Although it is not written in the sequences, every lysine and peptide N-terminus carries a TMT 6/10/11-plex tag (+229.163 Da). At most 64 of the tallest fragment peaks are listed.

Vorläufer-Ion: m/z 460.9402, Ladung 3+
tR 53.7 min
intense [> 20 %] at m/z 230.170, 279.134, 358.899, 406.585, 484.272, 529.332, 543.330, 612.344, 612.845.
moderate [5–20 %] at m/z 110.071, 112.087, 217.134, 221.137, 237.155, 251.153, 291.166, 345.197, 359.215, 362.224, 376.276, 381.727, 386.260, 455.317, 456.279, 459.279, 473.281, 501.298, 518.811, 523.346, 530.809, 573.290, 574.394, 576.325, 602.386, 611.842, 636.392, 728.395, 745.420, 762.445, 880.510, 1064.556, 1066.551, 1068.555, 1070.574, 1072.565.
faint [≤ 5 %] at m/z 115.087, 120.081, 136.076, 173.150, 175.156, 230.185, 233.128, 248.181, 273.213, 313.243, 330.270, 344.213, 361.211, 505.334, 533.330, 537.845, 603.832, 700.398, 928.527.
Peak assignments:
279.134 → y2
636.392 → y3
880.510 → y5
518.811 → y6(2+)
345.197 → b1
501.298 → b2
251.153 → b2(2+)
745.420 → b4
484.272 → b2-17
291.166 → b3-17(2+)
728.395 → b4-17
543.330 → b5-17(2+)
602.386 → int. PFK
112.087 → imm R-17
120.081 → imm F
136.076 → imm Y
230.170 → cleaved tag
Interpretation: DRPFKPY
Probability: 80%
Alternative assignments: another sequence or form - 20%
Precursor neutral mass: 1379.799 Da

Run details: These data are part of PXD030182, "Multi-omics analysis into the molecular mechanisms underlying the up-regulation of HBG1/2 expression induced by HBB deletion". The specimen is from Homo sapiens. FASP trypsin digestion, 6-plex TMT labelling, HPLC peptide fractionation, TiO2 phosphopeptide enrichment; nano-LC (EASY-nLC 1000) C18 gradient with formic acid/acetonitrile, Orbitrap Exploris 480, DDA top-15 HCD. Recorded for this sample: strain: HUDEP2; material: cells; mixed conditions: wild type and HBB knockout. The sample was digested using trypsin. Peptide fragmentation: HCD.